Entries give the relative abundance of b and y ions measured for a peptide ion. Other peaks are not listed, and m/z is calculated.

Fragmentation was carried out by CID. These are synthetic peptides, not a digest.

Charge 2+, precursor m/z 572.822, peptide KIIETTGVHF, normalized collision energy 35
166.0863|1.1 y1
242.1863|5.9 b2
293.1840|0.3 b5++
303.1452|20.3 y2
331.1689|0.3 y6++
355.2704|6.2 b3
372.2185|1.1 b7++
402.2136|2.0 y3
452.2322|0.9 y8++
459.2350|6.1 y4
484.3130|5.6 b4
490.2822|100.0 b9++
508.7742|1.4 y9++
560.2827|7.6 y5
585.3607|2.4 b5
661.3304|18.5 y6
686.4083|2.8 b6
743.4298|1.9 b7
790.3730|23.3 y7
842.4982|41.5 b8
903.4570|62.7 y8
979.5571|4.2 b9
1016.5411|33.0 y9

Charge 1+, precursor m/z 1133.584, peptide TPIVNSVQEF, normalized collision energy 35
411.2602|7.0 b4
423.1874|5.6 y3
522.2559|1.8 y4
525.3031|23.9 b5
609.2878|5.1 y5
612.3351|19.0 b6
711.4036|52.8 b7
723.3308|21.9 y6
822.3992|52.9 y7
839.4622|61.8 b8
935.4833|4.2 y8
968.5048|100.0 b9
1032.5360|5.8 y9

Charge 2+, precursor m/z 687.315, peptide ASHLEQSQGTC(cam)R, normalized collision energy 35
296.1353|17.5 b3
335.1496|2.8 y2
377.1799|4.2 b7++
409.2194|54.0 b4
418.6876|4.2 y7++
436.1973|7.7 y3
441.2092|2.5 b8++
483.2089|18.5 y8++
493.2188|24.9 y4
520.2438|3.5 b10++
538.2620|23.3 b5
539.7509|3.8 y9++
600.2591|4.3 b11++
608.2804|100.0 y10++
621.2773|23.4 y5
651.7964|27.8 y11++
666.3206|14.8 b6
708.3093|29.4 y6
753.3526|1.3 b7
836.3679|28.0 y7
881.4112|12.5 b8
938.4326|6.6 b9
965.4105|49.5 y8
1039.4803|2.6 b10
1078.4946|30.0 y9
1199.5110|7.8 b11
1215.5535|0.2 y10

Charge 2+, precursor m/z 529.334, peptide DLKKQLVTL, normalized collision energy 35
229.1183|6.4 b2
233.1496|33.8 y2
243.1577|0.5 b4++
332.2180|2.2 y3
357.2133|3.1 b3
363.7291|0.6 b6++
413.2633|6.3 b7++
415.2789|32.1 y7++
463.7871|20.2 b8++
471.8210|100.0 y8++
485.3082|2.9 b4
573.3607|1.6 y5
613.3668|3.6 b5
701.4556|17.3 y6
726.4509|9.9 b6
825.5193|49.1 b7
829.5505|8.9 y7
926.5670|0.9 b8

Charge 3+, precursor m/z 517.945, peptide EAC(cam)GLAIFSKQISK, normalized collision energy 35
174.1181|0.1 y3++
201.0870|1.4 b2
234.1448|0.5 y2
238.1474|0.1 y4++
302.1949|1.0 y5++
347.2289|0.3 y3
361.1176|0.6 b3
418.1391|0.4 b4
419.2451|8.0 y7++
475.7871|16.4 y8++
511.3057|57.5 y9++
531.2231|0.7 b5
539.2735|0.7 b10++
567.8477|9.3 y10++
596.3585|100.0 y11++
602.2603|0.1 b6
603.3028|0.4 b11++
603.3824|0.4 y5
676.3738|20.0 y12++
690.4145|1.2 y6
703.3608|2.6 b13++
711.8923|1.5 y13++
715.3444|0.7 b7
837.4828|0.3 y7
862.4128|0.1 b8
949.4448|0.5 b9
950.5670|0.1 y8
1205.5983|0.2 b11

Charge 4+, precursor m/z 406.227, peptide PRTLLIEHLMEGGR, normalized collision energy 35
145.0846|1.2 y3++
175.1190|3.5 y1
178.1080|2.5 b3++
232.1404|2.3 y2
234.6501|14.5 b4++
254.1611|4.7 b2
267.1342|4.6 y7+++
275.1261|3.4 y5++
289.1619|23.9 y3
291.1921|33.3 b5++
310.1483|1.3 y8+++
320.8590|3.0 b8+++
331.6682|6.5 y6++
347.7342|28.3 b6++
347.8430|28.3 y9+++
355.2088|10.9 b3
358.5537|11.5 b9+++
385.5378|16.5 y10+++
400.1976|28.7 y7++
402.2339|0.9 b10+++
418.2045|28.2 y4
423.2324|1.6 y11+++
445.2481|7.6 b11+++
456.9150|4.6 y12+++
464.7189|54.2 y8++
468.2929|63.9 b4
480.7849|27.5 b8++
483.2624|1.1 b13+++
508.9487|6.5 y13+++
521.2609|100.0 y9++
537.3269|27.8 b9++
549.2449|18.4 y5
577.8030|43.2 y10++
581.3770|38.5 b5
602.8472|5.8 b10++
634.3450|0.6 y11++
662.3290|7.9 y6
667.3685|2.9 b11++
694.4610|1.6 b6
695.8792|0.5 b12++
724.3900|0.7 b13++
799.3879|1.5 y7
823.5036|2.9 b7
928.4305|0.4 y8

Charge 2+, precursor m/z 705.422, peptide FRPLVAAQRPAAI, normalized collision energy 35
203.1390|0.1 y2
274.1761|0.1 y3
304.1768|23.1 b2
328.1979|0.1 y6++
342.7132|0.4 b6++
371.2289|3.8 y4
378.2318|0.7 b7++
399.2350|0.2 y8++
401.2296|0.2 b3
442.2610|0.5 b8++
448.7693|0.1 y9++
505.3113|0.6 y10++
514.3137|1.8 b4
520.3116|25.8 b9++
527.3300|2.5 y5
553.8376|3.3 y11++
568.8380|1.3 b10++
604.3566|4.1 b11++
613.3820|8.4 b5
631.8882|4.7 y12++
639.8751|7.8 b12++
655.3886|3.1 y6
684.4191|6.9 b6
726.4257|6.8 y7
755.4563|4.8 b7
797.4628|17.6 y8
883.5148|6.6 b8
896.5312|10.7 y9
1009.6153|2.5 y10
1039.6160|2.6 b9
1106.6681|100.0 y11
1136.6687|0.1 b10
1207.7058|0.1 b11
1262.7692|0.4 y12
1278.7429|0.1 b12

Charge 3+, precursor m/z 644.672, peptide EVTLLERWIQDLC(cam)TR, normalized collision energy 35
218.6023|0.1 y3++
229.1183|2.0 b2
275.1443|0.8 y4++
276.1666|2.9 y2
330.1660|1.3 b3
332.6578|0.8 y5++
396.6871|14.2 y6++
421.2425|0.6 b7++
436.1973|22.1 y3
443.2500|3.4 b4
453.2291|6.0 y7++
514.2822|7.5 b8++
546.2687|3.2 y8++
549.2814|10.5 y4
556.3341|10.2 b5
570.8242|17.6 b9++
624.3193|17.9 y9++
634.8535|11.0 b10++
664.3083|27.9 y5
685.3767|1.5 b6
688.8406|100.0 y10++
692.3670|5.4 b11++
745.3826|46.2 y11++
748.9090|4.2 b12++
792.3669|67.1 y6
801.9247|18.6 y12++
828.9243|3.8 b13++
841.4778|2.2 b7
852.4485|63.6 y13++
879.4482|1.2 b14++
901.9827|1.2 y14++
905.4509|5.2 y7
1027.5571|6.8 b8
1091.5303|1.0 y8
1140.6411|2.8 b9
1268.6997|0.3 b10
1383.7267|0.3 b11
1496.8108|0.1 b12

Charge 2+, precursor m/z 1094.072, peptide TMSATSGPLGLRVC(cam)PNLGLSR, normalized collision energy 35
320.1275|2.1 b3
375.2350|5.6 y3
391.1646|3.4 b4
432.2565|11.1 y4
492.2122|3.7 b5
545.3406|18.5 y5
579.2443|4.6 b6
586.3218|9.8 y10++
636.2657|7.3 b7
636.3425|7.3 b13++
659.3835|6.5 y6
671.3746|11.0 y12++
716.3578|7.3 b14++
733.3185|23.0 b8
756.4363|77.6 y7
776.4431|23.9 y14++
804.9538|51.9 y15++
846.4026|13.2 b9
848.4698|14.2 y16++
878.4476|15.3 b17++
916.4669|59.3 y8
934.5122|31.7 y18++
963.5004|24.9 b19++
978.0282|46.9 y19++
1007.0164|9.8 b20++
1015.5353|100.0 y9
1016.5081|47.3 b11
1043.5485|36.0 y20++
1171.6365|19.2 y10
1172.6093|50.7 b12
1271.6776|36.0 b13
1284.7205|7.6 y11
1341.7419|10.0 y12
1431.7083|41.5 b14
1528.7610|12.4 b15
1551.8788|1.5 y14
1608.9003|3.5 y15
1642.8040|18.3 b16
1695.9323|10.2 y16
1755.8881|13.7 b17
1796.9800|0.8 y17
1812.9095|8.4 b18
1925.9935|6.0 b19
1955.0491|0.8 y19

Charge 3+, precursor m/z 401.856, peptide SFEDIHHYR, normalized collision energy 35
169.5948|0.1 y2++
175.1190|0.5 y1
235.1077|16.2 b2
238.1242|0.6 y3++
306.6537|1.5 y4++
338.1823|0.9 y2
363.1957|20.6 y5++
364.1503|1.5 b3
365.1638|0.6 b6++
420.7092|7.8 y6++
433.6932|0.2 b7++
475.2412|1.7 y3
479.1772|3.6 b4
485.2305|100.0 y7++
515.2249|0.1 b8++
558.7647|10.9 y8++
592.2613|0.1 b5
612.3001|0.4 y4
725.3842|0.1 y5
729.3203|0.2 b6
840.4111|0.1 y6

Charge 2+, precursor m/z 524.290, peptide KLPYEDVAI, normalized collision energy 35
203.1390|18.8 y2
242.1863|13.2 b2
251.6548|0.1 b4++
302.2074|1.2 y3
316.1761|0.1 b5++
339.2391|0.8 b3
373.6896|0.9 b6++
417.2344|8.4 y4
423.2238|7.2 b7++
458.7424|55.2 b8++
502.3024|8.6 b4
546.2770|4.0 y5
631.3450|13.8 b5
709.3403|2.8 y6
746.3719|4.1 b6
806.3931|29.6 y7
845.4404|49.3 b7
916.4775|100.0 b8
919.4771|0.2 y8

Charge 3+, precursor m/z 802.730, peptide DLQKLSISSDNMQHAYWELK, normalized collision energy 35
229.1183|3.5 b2
243.1396|1.2 b4++
260.1969|13.9 y2
288.1630|2.2 y4++
343.1976|2.1 b6++
357.1768|7.2 b3
389.2395|2.7 y3
405.2133|2.1 y6++
443.2556|3.1 b8++
473.7427|6.4 y7++
485.2718|26.4 b4
544.2852|2.9 b10++
575.3188|13.9 y4
598.3559|31.1 b5
601.3066|4.6 b11++
603.2922|6.7 y9++
660.3137|42.3 y10++
666.8268|6.9 b12++
685.3879|14.8 b6
717.8271|7.8 y11++
738.3821|21.4 y5
761.3432|12.4 y12++
798.4720|0.8 b7
809.4192|11.5 y6
861.4012|22.2 y14++
885.5040|9.8 b8
904.9172|100.0 y15++
916.4358|11.4 b16++
946.4781|30.0 y7
961.4593|75.9 y16++
972.5360|4.6 b9
1025.5067|60.1 y17++
1073.9967|33.5 b18++
1074.5367|56.7 y8
1087.5630|24.3 b10
1089.5360|13.6 y18++
1201.6060|3.1 b11
1205.5771|5.5 y9
1319.6201|4.5 y10
1332.6464|4.1 b12
1434.6471|1.0 y11
1460.7050|2.3 b13
1521.6791|0.7 y12
1608.7111|0.5 y13